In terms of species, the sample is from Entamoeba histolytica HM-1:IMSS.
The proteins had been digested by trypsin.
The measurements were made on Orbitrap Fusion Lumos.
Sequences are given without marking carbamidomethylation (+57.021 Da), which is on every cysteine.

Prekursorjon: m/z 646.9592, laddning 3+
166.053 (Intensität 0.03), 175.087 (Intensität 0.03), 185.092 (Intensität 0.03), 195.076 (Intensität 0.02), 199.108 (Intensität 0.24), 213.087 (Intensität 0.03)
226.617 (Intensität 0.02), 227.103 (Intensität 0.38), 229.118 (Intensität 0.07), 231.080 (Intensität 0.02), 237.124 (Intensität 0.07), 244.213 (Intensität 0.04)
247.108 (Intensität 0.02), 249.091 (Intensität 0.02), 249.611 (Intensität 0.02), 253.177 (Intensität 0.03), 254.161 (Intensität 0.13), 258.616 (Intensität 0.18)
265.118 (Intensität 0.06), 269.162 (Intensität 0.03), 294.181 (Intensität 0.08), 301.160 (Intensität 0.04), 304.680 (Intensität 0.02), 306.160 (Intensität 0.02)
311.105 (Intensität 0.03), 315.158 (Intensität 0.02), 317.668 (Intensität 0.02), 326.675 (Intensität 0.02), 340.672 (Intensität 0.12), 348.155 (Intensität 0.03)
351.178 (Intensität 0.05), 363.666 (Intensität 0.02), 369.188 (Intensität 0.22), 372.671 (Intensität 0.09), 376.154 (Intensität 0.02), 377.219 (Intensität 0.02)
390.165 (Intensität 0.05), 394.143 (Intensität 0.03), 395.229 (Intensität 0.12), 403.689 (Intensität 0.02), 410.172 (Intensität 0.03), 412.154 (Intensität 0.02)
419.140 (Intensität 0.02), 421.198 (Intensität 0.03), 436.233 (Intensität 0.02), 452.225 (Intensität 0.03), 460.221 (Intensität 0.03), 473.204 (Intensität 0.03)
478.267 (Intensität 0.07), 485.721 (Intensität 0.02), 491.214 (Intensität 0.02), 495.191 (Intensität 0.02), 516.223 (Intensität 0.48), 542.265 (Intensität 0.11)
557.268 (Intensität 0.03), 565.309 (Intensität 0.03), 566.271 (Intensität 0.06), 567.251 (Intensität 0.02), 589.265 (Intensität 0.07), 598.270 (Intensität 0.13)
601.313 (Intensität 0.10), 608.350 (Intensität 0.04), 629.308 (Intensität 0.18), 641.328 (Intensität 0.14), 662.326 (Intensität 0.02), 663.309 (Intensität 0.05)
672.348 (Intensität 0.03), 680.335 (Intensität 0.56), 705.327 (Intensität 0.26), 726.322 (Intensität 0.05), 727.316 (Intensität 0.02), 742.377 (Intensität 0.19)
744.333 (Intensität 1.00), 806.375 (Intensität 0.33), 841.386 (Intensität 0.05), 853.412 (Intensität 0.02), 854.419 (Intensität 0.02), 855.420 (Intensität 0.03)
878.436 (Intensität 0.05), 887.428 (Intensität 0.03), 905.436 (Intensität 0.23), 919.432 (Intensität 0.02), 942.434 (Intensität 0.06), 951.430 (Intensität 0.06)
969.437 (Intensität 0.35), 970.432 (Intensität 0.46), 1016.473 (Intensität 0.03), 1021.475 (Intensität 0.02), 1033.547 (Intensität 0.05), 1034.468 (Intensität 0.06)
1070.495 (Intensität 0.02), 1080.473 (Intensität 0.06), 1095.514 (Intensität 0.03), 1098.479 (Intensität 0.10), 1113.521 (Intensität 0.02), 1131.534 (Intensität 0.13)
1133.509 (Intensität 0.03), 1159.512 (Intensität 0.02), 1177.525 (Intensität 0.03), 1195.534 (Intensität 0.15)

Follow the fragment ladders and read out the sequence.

The 3+ precursor at m/z 646.9592 corresponds to a neutral mass of 1937.856 Da.

y ions in order from the C-terminus, measured from water plus a proton (19.018):
y2 294.181: +275.163 = a gap that could be F + K
y3 395.229: +101.048 = T
y4 542.265: +147.036 = M(+15.99)
y5 705.327: +163.062 = Y
y6 806.375: +101.048 = T
y7 969.437: +163.062 = Y
y8 1098.479: +129.042 = E
y9 1195.534: +97.055 = P
From the end of the y ladder to the whole peptide (MH+): 743.33 = an unresolved gap

b series, reading in from the N-terminus, initial value a proton (1.007):
b2 254.161: +253.154 = a gap that could be P + R
b3 369.188: +115.027 = D
b4 516.223: +147.035 = M(+15.99)
b5 629.308: +113.085 = L/I
b6 744.333: +115.025 = D
b7 841.386: +97.053 = P
b8 970.432: +129.046 = E

Putting the steps together: [253.154 Da]DM(ox)LDPEYTYM(ox)T[275.163 Da]. This is not a full sequence. L is written for L/I.

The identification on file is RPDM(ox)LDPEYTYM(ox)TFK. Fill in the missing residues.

Gap 253.154 -> RP (253.154)
Gap 275.163 -> FK (275.163)
Calculated mass 1937.854 Da; observed 1937.856 Da.

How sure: 99%
Ions assigned: 294.181 is y2 | 395.229 is y3 | 542.265 is y4 | 705.327 is y5 | 806.375 is y6 | 403.689 is y6^2+ | 969.437 is y7 | 1098.479 is y8 | 1195.534 is y9 | 598.270 is y9^2+ | 254.161 is b2 | 369.188 is b3 | 516.223 is b4 | 258.616 is b4^2+ | 629.308 is b5 | 315.158 is b5^2+ | 744.333 is b6 | 372.671 is b6^2+ | 841.386 is b7 | 421.198 is b7^2+ | 970.432 is b8 | 485.721 is b8^2+ | 567.251 is b9^2+ | 377.219 is y3-H2O | 478.267 is y4-CH4SO | 641.328 is y5-CH4SO | 742.377 is y6-CH4SO | 905.436 is y7-CH4SO | 951.430 is y7-H2O | 1080.473 is y8-H2O | 1131.534 is y9-CH4SO | 1177.525 is y9-H2O | 566.271 is y9-CH4SO^2+ | 589.265 is y9-H2O^2+ | 351.178 is b3-H2O | 452.225 is b4-CH4SO | 249.611 is b4-H2O^2+ | 565.309 is b5-CH4SO | 680.335 is b6-CH4SO | 726.322 is b6-H2O | 363.666 is b6-H2O^2+ | 601.313 is a5 | 942.434 is a8 | 185.092 is internal PD-CO | 199.108 is internal PE-CO | 213.087 is internal PD | 227.103 is internal PE | 229.118 is internal LD | 231.080 is internal M(ox)T-H2O | 237.124 is internal YT-CO | 247.108 is internal YT-H2O | 249.091 is internal M(ox)T | 265.118 is internal YT | 311.105 is internal YM(ox) | 376.154 is internal DM(ox)L | 390.165 is internal PEY | 394.143 is internal TYM(ox)-H2O | 412.154 is internal TYM(ox) | 473.204 is internal PDM(ox)L | 491.214 is internal PEYT